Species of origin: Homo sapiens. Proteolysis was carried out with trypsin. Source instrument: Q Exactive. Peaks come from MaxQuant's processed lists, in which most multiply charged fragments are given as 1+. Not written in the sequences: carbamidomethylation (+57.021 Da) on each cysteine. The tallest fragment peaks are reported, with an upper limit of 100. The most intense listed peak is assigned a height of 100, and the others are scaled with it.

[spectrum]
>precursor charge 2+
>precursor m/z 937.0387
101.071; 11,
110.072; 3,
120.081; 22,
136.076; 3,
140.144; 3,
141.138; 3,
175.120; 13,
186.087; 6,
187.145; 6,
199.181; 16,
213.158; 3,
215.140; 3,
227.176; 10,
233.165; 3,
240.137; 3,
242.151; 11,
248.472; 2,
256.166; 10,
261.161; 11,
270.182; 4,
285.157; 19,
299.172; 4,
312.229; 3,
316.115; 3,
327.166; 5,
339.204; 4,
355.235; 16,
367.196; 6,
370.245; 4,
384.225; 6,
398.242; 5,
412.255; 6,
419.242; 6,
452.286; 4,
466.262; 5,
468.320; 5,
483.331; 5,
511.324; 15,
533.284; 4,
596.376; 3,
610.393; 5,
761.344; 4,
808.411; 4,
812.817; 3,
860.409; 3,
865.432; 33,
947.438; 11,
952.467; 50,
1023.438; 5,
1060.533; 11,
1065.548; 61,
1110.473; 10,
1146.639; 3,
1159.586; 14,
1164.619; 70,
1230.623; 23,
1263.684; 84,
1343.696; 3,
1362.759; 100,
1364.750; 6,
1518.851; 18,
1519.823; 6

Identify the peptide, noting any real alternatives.
ILQGVVVVLSGFQNPFR, secure

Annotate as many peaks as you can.
101.071: immonium Q; 120.081: immonium F; 175.120: y1; 186.087: int(QG); 199.181: a2; 213.158: int(VL); 227.176: b2; 242.151: int(LQ); 256.166: int(GVV); 285.157: int(QGV); 299.172: int(LQG); 312.229: int(VVL); 355.235: b3; 384.225: int(QGVV); 398.242: int(LQGV); 412.255: b4; 419.242: y3; 483.331: a5; 511.324: b5; 533.284: y4; 610.393: b6; 808.411: y6; 865.432: y7; 952.467: y8; 1065.548: y9; 1164.619: y10; 1263.684: y11; 1362.759: y12; 1518.851: y14

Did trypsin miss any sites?
No site was missed.

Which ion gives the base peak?
The ion y12 accounts for m/z 1362.759: the last 12 residues (VVVLSGFQNPFR), charge 1+.

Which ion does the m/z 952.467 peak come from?
Identity of m/z 952.467: y8 - the last 8 residues (SGFQNPFR), charge 1+.